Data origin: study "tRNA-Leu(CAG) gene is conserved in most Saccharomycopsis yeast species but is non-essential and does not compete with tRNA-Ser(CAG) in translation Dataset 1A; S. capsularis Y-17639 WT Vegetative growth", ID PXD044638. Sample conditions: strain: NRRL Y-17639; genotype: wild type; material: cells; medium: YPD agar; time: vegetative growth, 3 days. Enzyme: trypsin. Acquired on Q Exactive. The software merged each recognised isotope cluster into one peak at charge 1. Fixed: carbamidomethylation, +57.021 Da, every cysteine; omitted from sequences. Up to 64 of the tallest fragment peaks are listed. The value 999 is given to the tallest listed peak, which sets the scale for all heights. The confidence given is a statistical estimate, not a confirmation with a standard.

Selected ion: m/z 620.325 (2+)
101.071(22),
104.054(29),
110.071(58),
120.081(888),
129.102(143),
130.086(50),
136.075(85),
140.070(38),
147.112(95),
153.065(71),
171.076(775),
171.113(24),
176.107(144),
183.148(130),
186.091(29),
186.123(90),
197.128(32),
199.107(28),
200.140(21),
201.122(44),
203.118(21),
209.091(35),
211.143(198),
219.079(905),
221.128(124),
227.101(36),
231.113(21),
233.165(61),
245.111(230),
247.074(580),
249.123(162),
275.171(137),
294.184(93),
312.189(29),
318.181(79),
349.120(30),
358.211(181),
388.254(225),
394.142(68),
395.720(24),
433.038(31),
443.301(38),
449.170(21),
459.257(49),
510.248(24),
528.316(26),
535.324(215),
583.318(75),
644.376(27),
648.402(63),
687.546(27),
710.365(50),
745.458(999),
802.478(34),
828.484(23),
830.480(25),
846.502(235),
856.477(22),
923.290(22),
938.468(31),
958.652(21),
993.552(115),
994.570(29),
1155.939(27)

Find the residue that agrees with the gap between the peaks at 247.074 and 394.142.
Spacing 147.068 -> phenylalanine (F), residue mass 147.068.

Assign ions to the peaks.
147.112 y1+, 275.171 y3+, 388.254 y4+, 535.324 y5+, 648.402 y6+, 745.458 y7+, 846.502 y8+, 247.074 b2+, 394.142 b3+, 129.102 y1-H2O+, 130.086 y1-NH3+, 200.140 y2-H2O+, 201.122 y2-NH3+, 219.079 a2+, 171.113 internal-LG, 183.148 internal-PI-CO, 199.107 internal-TP, 211.143 internal-PI, 221.128 internal-FT-CO, 231.113 internal-FT-H2O, 249.123 internal-FT, 312.189 internal-TPI, 318.181 internal-FLG, 358.211 internal-PIF, 459.257 internal-FTPI, 528.316 internal-PIFLG, 104.054 imm(M), 120.081 imm(F)

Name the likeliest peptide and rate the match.
DMFTPIFLGAK
Confidence: firm, 99%

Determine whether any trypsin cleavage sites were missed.
Zero.

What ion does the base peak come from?
m/z: 745.458 | Ion: y7+ | Description: the last 7 residues (PIFLGAK), charge 1+

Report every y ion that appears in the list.
y1, y3, y4, y5, y6, y7 and y8.